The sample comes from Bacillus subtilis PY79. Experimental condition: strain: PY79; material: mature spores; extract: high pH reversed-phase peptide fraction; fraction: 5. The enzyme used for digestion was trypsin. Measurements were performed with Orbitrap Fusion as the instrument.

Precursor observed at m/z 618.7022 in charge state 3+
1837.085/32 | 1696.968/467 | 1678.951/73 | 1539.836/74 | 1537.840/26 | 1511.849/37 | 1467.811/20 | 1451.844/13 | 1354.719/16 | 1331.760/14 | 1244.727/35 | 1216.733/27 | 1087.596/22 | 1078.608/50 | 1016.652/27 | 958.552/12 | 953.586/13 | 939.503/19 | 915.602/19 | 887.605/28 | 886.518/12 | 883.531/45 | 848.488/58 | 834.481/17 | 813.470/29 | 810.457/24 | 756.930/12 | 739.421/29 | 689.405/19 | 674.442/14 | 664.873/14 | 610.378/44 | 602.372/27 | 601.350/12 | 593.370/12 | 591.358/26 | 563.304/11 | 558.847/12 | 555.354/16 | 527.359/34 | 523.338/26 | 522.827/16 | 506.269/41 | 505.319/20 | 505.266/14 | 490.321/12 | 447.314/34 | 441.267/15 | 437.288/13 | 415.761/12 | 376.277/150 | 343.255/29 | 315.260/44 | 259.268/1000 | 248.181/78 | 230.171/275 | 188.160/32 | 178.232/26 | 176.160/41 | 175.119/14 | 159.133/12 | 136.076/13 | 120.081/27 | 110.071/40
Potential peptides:
1. [+229.1629]-LSK[+229.1629]QEAESFK[+229.1629] | 0.90
Modifications: a TMT 6/10/11-plex tag on the N-terminus, a TMT 6/10/11-plex tag on K3 and a TMT 6/10/11-plex tag on K10; Precursor mass error: -1.0 ppm; Bond coverage: 7 of 9; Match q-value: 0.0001; Protein's organism: Bacillus subtilis
Peak assignments:
1837.085/32 <?> | 1696.968/467 <?> | 1678.951/73 <?> | 1539.836/74 <?> | 1537.840/26 <?> | 1511.849/37 <y9> | 1467.811/20 <?> | 1451.844/13 <?> | 1354.719/16 <?> | 1331.760/14 <b8> | 1244.727/35 <b7> | 1216.733/27 <a7> | 1087.596/22 <?> | 1078.608/50 <?> | 1016.652/27 <?> | 958.552/12 <?> | 953.586/13 <?> | 939.503/19 <y6> | 915.602/19 <b4> | 887.605/28 <a4> | 886.518/12 <?> | 883.531/45 <?> | 848.488/58 <?> | 834.481/17 <?> | 813.470/29 <?> | 810.457/24 <y5> | 756.930/12 <?> | 739.421/29 <y4> | 689.405/19 <?> | 674.442/14 <?> | 664.873/14 <?> | 610.378/44 <y3> | 602.372/27 <?> | 601.350/12 <?> | 593.370/12 <?> | 591.358/26 <?> | 563.304/11 <?> | 558.847/12 <?> | 555.354/16 <?> | 527.359/34 <?> | 523.338/26 <?> | 522.827/16 <b5^2> | 506.269/41 <?> | 505.319/20 <?> | 505.266/14 <?> | 490.321/12 <?> | 447.314/34 <?> | 441.267/15 <?> | 437.288/13 <?> | 415.761/12 <?> | 376.277/150 <y1> | 343.255/29 <b1> | 315.260/44 <a1> | 259.268/1000 <?> | 248.181/78 <?> | 230.171/275 <whole tag> | 188.160/32 <?> | 178.232/26 <?> | 176.160/41 <?> | 175.119/14 <?> | 159.133/12 <?> | 136.076/13 <?> | 120.081/27 <immonium F> | 110.071/40 <?>